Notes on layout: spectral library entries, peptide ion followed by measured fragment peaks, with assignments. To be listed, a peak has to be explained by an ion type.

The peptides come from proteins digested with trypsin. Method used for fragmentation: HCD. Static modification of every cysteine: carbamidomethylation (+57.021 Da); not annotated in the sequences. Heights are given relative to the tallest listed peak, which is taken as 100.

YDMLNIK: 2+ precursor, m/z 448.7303
129.102=22 [y1-H2O],
130.086=10 [y1-NH3],
136.075=100 [Imm-Y],
147.112=15 [y1],
228.134=7 [int LN],
251.102=8 [a2],
359.175=9 [int MLN],
374.240=8 [y3],
487.325=8 [y4],
618.357=15 [y5],
733.391=12 [y6]
ID confidence: confident

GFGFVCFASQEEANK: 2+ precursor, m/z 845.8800
177.102=69 [a2],
205.096=63 [b2],
261.156=35 [y2],
262.118=63 [b3],
381.192=61 [a4],
409.186=33 [b4],
554.249=27 [int FVCF],
590.278=39 [y5],
701.310=33 [y6-NH3],
805.372=35 [y7],
876.402=47 [y8],
1023.472=41 [y9],
1183.509=100 [y10],
1282.574=43 [y11]
ID confidence: confident

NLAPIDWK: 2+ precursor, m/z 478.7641
129.102=52 [y1-H2O],
147.113=25 [y1],
200.140=100 [a2],
228.134=40 [b2],
299.169=28 [b3],
326.171=37 [int PID],
333.192=49 [y2],
658.350=47 [y5],
729.394=27 [y6]
ID confidence: confident